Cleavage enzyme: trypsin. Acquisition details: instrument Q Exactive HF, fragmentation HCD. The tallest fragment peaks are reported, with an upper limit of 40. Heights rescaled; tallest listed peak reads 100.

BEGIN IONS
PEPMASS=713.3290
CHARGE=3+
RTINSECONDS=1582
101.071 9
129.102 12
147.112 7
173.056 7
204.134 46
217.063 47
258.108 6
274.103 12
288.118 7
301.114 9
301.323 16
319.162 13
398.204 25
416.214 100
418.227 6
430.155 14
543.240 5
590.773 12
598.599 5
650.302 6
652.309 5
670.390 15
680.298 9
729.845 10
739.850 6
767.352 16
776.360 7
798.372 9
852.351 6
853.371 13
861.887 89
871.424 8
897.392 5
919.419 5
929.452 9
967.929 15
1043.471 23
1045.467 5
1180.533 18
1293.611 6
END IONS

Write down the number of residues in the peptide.
19 residues long.

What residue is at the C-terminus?
Lysine, K.

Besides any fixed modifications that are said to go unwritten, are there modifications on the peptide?
Yes, this peptide has deamidation on N17.

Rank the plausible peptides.
GDQELHGDQTRIQEDPN[Deamidated]GK
Match confidence: high, 99%

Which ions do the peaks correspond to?
mz,ion
101.07,immonium Q
129.10,y1-H2O
147.11,y1
173.06,b2
204.13,y2
258.11,internal QE
301.11,b3
319.16,y3
398.20,y4-H2O
416.21,y4
430.16,b4
543.24,b5
652.31,a6
680.30,b6
729.85,y13^2
739.85,b13^2
798.37,y14^2
852.35,b8
853.37,b15-NH3^2
861.89,b15^2
967.93,b17^2

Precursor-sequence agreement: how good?
From the calculated m/z, 713.3297, an error of -0.9 ppm follows.